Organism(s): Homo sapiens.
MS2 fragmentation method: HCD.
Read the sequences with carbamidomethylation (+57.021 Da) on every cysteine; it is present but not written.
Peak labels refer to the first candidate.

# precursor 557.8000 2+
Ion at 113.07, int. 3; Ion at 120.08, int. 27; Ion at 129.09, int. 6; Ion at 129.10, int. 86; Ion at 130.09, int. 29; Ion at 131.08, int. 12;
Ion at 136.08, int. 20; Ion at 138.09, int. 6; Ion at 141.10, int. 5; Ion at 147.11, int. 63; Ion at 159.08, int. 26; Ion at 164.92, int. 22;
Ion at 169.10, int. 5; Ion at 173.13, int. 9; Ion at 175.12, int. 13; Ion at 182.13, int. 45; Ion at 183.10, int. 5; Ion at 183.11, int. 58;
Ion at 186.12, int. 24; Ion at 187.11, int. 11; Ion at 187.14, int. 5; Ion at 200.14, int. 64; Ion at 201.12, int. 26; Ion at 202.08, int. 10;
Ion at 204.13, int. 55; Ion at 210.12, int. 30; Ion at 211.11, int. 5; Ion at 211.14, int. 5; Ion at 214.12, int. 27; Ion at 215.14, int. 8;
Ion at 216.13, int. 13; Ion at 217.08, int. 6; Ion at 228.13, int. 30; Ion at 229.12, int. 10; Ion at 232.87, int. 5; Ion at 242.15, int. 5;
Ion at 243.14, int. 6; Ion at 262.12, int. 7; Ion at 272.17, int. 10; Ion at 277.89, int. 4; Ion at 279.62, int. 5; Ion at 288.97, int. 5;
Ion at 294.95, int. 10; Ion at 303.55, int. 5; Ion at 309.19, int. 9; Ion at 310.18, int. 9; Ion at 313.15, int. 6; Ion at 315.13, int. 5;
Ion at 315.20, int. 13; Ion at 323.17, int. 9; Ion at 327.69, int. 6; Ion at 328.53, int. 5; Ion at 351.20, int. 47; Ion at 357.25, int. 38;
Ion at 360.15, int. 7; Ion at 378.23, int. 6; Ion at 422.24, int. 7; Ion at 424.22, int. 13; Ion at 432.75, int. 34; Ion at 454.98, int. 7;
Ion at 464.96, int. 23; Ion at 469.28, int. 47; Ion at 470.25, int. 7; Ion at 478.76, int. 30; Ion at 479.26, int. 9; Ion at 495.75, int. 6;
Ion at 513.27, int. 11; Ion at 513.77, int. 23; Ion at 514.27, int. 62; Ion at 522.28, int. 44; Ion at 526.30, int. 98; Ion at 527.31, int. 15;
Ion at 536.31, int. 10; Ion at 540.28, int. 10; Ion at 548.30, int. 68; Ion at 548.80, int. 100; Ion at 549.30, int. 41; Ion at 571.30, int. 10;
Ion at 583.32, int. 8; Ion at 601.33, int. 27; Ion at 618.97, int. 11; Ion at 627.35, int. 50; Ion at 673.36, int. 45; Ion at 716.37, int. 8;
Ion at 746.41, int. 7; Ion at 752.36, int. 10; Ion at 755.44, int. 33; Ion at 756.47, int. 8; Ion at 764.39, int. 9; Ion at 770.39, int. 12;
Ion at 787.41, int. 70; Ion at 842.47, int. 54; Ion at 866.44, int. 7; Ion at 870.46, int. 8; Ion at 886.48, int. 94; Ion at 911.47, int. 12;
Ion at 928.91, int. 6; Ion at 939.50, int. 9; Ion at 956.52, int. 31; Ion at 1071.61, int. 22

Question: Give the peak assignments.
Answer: y1 at 147.11; y2 at 204.13; y3 at 351.20; y4 at 514.27; y5 at 627.35; y6 at 755.44; y6^2+ at 378.23; y7 at 842.47; y8 at 956.52; y8^2+ at 478.76; y9^2+ at 522.28; b2 at 159.08; b4 at 360.15; b6 at 601.33; b7 at 764.39; b8 at 911.47; y1-18 at 129.10; y1-17 at 130.09; y2-18 at 186.12; y2-17 at 187.11; y8-17 at 939.50; y8-17^2+ at 470.25; y9-18^2+ at 513.27; y9-17^2+ at 513.77; b6-18 at 583.32; a2 at 131.08; prec-18^2+ at 548.80; IYF internal at 424.22; immonium F at 120.08; immonium Y at 136.08

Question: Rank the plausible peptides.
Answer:
1) ASNSKIYFGK (0.99)

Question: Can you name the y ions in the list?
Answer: y1, y2, y3, y4, y5, y6, y7, y8 and y9.